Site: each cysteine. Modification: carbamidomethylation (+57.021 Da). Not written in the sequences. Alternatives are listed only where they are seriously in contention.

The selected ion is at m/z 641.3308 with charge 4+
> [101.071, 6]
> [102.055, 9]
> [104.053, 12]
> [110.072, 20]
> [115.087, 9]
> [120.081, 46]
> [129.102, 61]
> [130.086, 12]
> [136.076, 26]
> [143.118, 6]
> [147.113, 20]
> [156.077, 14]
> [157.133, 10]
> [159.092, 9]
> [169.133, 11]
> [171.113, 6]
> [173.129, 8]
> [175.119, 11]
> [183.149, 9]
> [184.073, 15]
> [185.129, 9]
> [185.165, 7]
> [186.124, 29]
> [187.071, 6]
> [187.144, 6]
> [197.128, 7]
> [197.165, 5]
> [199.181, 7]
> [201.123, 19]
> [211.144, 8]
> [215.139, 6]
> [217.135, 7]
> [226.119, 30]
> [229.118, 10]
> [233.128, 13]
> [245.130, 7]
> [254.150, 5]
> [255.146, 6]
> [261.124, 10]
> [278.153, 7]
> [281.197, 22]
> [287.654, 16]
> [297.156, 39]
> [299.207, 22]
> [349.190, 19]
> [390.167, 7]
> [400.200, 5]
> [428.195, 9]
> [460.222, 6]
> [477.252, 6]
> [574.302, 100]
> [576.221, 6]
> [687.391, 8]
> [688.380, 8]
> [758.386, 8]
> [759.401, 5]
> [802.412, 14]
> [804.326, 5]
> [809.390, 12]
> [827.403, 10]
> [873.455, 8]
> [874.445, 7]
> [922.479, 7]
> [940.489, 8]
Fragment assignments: y1+ (147.113), y2+ (278.153), y3+ (349.190), y4+ (477.252), y5+ (574.302), y5++ (287.654), y6+ (687.391), y7+ (802.412), y8+ (873.455), b2+ (186.124), b3+ (299.207), b6+ (688.380), b7+ (759.401), b8+ (874.445), y1-H2O+ (129.102), y1-NH3+ (130.086), y2-NH3+ (261.124), y4-NH3+ (460.222), b3-H2O+ (281.197), int. LP-CO (183.149), int. AD (187.071), int. DL-CO (201.123), int. LP (211.144), int. LM-CO (217.135), int. PQ (226.119), int. DL (229.118), int. LM (245.130), int. PQA (297.156), int. PYE (390.167), int. PQAM (428.195), Q immonium (101.071), E immonium (102.055), M immonium (104.053), Y immonium (136.076)
ID: GKLPYEADLDKLMSGAADIPQAMK
Confidence: 0.99
Formula: C112H184N28O36S2
Monoisotopic mass: 2561.2869 Da
Share of listed intensity explained: 67%
Bonds covered: 13 of 23
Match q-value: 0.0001
Source protein: Oxidoreductase (NCU09931, F5H9K1)
Taxon: Neurospora crassa
Residues the ladder does not order: G1-K2, P4-E6, L9-A16

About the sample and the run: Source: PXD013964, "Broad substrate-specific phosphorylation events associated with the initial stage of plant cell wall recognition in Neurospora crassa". Sample origin: Neurospora crassa. Sample details: strain: FGSC 2489; genotype: wild type; medium: Vogel's salts, pre-grown on 2% sucrose; treatment: glucomannodextrins; dose: 2 mM; time: 2 minute. Enzyme: trypsin. The measurements were made on Q Exactive.